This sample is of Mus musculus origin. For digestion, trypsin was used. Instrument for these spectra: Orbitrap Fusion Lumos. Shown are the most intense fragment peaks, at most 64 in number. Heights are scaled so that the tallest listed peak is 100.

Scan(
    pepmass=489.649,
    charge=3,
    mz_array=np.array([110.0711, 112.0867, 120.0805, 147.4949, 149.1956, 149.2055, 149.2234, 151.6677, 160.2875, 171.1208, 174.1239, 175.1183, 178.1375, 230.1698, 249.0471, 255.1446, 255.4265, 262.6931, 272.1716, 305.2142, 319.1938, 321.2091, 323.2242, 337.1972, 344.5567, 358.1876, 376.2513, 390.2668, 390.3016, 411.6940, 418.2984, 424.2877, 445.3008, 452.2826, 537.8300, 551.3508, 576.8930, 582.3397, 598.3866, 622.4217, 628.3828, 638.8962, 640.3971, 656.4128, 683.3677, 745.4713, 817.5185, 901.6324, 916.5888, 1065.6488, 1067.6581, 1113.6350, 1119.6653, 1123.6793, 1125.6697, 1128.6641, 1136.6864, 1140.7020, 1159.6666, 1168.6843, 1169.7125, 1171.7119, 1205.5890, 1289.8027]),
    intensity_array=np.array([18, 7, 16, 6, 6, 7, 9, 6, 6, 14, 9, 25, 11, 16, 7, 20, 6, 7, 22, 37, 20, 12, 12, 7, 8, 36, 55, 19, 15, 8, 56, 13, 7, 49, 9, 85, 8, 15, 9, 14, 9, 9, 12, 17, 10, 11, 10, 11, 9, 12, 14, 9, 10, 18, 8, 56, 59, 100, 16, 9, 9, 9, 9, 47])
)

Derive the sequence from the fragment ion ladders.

The precursor m/z of 489.649 at charge 3+ translates to a neutral mass of 1465.925 Da.

y ions: C-terminus first, starting mass water plus a proton (19.018):
y1 175.1183: +156.1005 = R
y2 272.1716: +97.0533 = P
y? 817.5185: +545.3469 = a gap of unknown composition
y? 916.5888: +99.0703 = V
Whole peptide (MH+) minus the last y ion: 550.34 = a mass that would fit F + V, after taking off the terminal +304.21

In the b series, reading runs from the N-terminus and begins at a proton (1.007):
b1 452.2826: +451.2753 = F with the terminal +304.21
b2 551.3508: +99.0682 = V

What the steps support is [+304.2071]-FVV[545.3469]PR; they leave the rest open.

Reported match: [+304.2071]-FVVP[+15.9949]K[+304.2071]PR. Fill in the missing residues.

- P[+15.9949]K[+304.2071]: calculated 545.350, observed 545.3469
Calculated mass 1465.927 Da; observed 1465.925 Da.

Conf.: fairly confident
Fragment ions: 112.0867: imm. R-17, 120.0805: imm. F, 175.1183: y1, 255.1446: y2-17, 272.1716: y2, 305.2142: whole tag, 424.2877: a1, 452.2826: b1, 551.3508: b2, 598.3866: b5^2, 622.4217: a3, 817.5185: y4, 916.5888: y5